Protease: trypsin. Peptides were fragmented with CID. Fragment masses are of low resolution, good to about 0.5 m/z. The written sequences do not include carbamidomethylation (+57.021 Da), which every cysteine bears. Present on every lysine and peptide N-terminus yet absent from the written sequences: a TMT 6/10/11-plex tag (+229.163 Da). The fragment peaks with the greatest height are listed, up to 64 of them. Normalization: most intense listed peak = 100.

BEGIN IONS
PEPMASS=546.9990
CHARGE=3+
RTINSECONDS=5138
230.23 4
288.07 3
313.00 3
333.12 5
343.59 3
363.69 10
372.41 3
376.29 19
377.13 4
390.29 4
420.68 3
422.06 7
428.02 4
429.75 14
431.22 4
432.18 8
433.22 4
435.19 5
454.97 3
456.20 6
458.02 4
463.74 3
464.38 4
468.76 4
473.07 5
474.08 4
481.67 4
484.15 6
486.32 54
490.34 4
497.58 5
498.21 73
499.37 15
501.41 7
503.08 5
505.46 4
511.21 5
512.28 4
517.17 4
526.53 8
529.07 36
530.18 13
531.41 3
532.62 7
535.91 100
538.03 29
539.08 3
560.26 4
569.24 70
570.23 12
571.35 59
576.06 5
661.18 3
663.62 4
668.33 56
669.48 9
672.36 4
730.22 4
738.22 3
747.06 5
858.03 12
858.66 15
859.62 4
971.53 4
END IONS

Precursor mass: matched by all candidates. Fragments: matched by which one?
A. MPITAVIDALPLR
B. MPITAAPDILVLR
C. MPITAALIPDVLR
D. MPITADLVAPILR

D, peptide MPITADLVAPILR.

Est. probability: 99%
Identified fragments:
- 288.07: y2
- 333.12: a1
- 429.75: b6^2
- 458.02: b2
- 486.32: b7^2
- 498.21: y4
- 499.37: y4 iso1
- 526.53: y10-NH3^2 or b8-H2O^2
- 535.91: b8^2
- 569.24: y5
- 570.23: y5 iso1
- 571.35: b9^2 or b3
- 668.33: y6
- 669.48: y6 iso1
- 672.36: b4
- 971.53: b7